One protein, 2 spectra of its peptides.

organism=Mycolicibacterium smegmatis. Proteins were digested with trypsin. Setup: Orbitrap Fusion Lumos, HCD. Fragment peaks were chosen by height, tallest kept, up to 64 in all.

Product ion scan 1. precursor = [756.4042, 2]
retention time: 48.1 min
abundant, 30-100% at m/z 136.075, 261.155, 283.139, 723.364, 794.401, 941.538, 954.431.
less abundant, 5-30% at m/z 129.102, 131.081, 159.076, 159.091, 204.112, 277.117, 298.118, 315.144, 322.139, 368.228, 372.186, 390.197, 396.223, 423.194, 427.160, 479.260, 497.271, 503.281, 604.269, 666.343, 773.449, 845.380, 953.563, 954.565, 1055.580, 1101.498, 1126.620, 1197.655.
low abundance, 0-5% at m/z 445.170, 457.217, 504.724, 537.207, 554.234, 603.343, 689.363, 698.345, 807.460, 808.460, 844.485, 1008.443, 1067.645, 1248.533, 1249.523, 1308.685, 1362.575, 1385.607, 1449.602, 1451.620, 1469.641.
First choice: WQAANPAGLVDITR
Conf.: high
Could also be: -
Fragment ions:
159.091,W immonium
283.139,internal ANP
298.118,b2-NH3
315.144,b2
457.217,b4
554.234,b5-NH3
603.343,y5
773.449,y7
844.485,y8
941.538,y9
1055.580,y10
1126.620,y11
1197.655,y12
1308.685,y13-NH3
Further peaks fit a co-eluting peptide: SAYPGQITSNM[Oxidation]FC[Carbamidomethyl]AGYLEGGK (3+), giving b2 159.076, y3 261.155, b3 322.139, y4 390.197, y5 503.281, b6 604.269, y6 666.343, y7 723.364, y8 794.401, y9 954.431, y10 1101.498, y11 1248.533, y12 1362.575, y13 1449.602

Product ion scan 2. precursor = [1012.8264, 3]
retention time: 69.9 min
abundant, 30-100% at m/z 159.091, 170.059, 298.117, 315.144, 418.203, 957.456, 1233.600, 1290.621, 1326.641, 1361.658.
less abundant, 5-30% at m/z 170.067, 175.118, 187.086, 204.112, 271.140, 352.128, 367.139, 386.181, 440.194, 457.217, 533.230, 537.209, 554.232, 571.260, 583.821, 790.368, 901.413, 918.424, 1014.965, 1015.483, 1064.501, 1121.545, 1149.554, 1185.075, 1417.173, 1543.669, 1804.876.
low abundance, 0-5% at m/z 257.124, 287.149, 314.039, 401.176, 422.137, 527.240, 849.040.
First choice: WQAANPAGLVDITRFWYEQGSLDNER
Conf.: high
Could also be: -
Fragment ions:
159.091,W immonium
175.118,y1
257.124,internal AAN
271.140,internal QAA
287.149,a2
298.117,b2-NH3
315.144,b2
386.181,b3
401.176,y3-NH3
418.203,y3
440.194,b4-NH3
457.217,b4
533.230,y4
554.232,b5-NH3
571.260,b5
790.368,y7
918.424,y8
957.456,y15++
1014.965,y16++
1064.501,y17++
1149.554,y19++
1185.075,y20++
1233.600,y21++
1290.621,y22++
1361.658,y24++
1417.173,y25-NH3++
1543.669,y12

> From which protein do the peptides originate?
LprC protein (MSMEG_5005, A0R269).

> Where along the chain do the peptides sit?
WQAANPAGLVDITR (90-103), WQAANPAGLVDITRFWYEQGSLDNER (90-115).

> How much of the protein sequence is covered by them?
Residue count: 26 covered of 186 total (14%).